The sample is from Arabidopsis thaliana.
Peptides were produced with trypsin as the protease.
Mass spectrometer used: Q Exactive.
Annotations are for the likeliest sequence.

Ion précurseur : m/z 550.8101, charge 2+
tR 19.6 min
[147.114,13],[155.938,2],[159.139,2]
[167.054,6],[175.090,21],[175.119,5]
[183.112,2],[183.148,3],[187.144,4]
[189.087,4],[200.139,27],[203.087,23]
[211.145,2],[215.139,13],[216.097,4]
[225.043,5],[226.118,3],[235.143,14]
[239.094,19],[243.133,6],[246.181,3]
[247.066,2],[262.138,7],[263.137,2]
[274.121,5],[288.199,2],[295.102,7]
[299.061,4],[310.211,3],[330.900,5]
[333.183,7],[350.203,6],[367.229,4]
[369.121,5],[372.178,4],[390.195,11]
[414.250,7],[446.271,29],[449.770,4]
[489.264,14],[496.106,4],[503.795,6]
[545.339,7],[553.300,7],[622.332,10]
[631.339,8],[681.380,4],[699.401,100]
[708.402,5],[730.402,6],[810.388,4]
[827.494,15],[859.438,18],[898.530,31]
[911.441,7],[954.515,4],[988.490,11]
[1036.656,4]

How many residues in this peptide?
A total of 11 residues.

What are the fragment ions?
y1 +K (147.114), y2 +D (262.138), y4 +GA (390.195), y5 +V (489.264), y7 +PI (699.401), y7(2+) (350.203), y8 +K (827.494), y8(2+) (414.250), y9 +A (898.530), y9(2+) (449.770), b2 +AM (203.087), b3 +A (274.121), b10 (954.515), a2 (175.090), internal PI-CO (183.148), internal AK (200.139), internal PI (211.145), internal PIV (310.211)

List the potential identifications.
AMAKPIVGADK
Assignment confidence: 0.99

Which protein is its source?
Expansin-like A1 (EXLA1, Q9LZT4), residues 115 to 125 (not unique: other genes encoding it, 2).